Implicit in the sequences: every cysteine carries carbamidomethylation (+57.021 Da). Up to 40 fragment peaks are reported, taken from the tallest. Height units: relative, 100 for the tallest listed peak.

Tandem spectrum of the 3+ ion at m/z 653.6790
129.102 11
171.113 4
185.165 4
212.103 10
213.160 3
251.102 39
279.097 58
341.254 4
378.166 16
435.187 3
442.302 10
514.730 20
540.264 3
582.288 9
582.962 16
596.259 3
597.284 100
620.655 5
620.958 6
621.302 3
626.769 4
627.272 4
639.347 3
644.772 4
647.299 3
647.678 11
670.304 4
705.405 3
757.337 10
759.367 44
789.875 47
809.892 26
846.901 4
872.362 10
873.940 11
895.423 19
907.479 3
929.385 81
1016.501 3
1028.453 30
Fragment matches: y14(2+) at 759.367, y15(2+) at 809.892, y16(3+) at 582.962, parent-H2O(3+) at 647.678, y16(2+) at 873.940, b4 at 442.302, y17(3+) at 620.655, b3 at 341.254, a2 at 185.165, y15(3+) at 540.264, b2 at 213.160
Best hit: VLKTPGCQSPGVGRYSPR, 0.60

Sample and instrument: Precursors were fragmented using HCD. Source: synthetic peptides.